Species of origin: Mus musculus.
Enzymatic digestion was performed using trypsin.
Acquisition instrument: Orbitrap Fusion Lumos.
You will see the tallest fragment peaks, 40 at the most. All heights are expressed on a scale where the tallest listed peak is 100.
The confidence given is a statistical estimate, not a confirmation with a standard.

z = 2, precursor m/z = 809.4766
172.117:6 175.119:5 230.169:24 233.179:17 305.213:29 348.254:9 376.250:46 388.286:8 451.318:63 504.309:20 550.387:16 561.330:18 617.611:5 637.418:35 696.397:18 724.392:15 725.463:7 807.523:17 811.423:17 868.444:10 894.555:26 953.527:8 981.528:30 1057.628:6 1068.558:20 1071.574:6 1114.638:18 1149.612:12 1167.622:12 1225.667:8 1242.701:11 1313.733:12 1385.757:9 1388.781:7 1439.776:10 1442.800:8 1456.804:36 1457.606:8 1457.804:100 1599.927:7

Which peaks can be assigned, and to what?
{"y1": 451.318, "y2": 550.387, "y3": 637.418, "y5": 807.523, "y6": 894.555, "y8": 1114.638, "y9": 1242.701, "b1": 376.250, "b2": 504.309, "b3": 561.330, "b4": 724.392, "b5": 811.423, "b6": 868.444, "b7": 981.528, "b8": 1068.558, "b9": 1167.622, "y9-NH3": 1225.667, "b9-H2O": 1149.612, "a1": 348.254, "a4": 696.397, "a7": 953.527, "intact tag": 305.213}

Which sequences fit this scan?
(+304.21)-AQGYSGLSVK(+304.21)
Assignment confidence: 99%

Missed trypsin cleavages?
Zero.

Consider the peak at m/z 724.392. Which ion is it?
The identity of the m/z 724.392 peak is b4: the first 4 residues (AQGY), charge 1+.

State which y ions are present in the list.
y1, y2, y3, y5, y6, y8 and y9.

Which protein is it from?
Thrombospondin-1 (Thbs1, P35441), residues 1055 to 1064.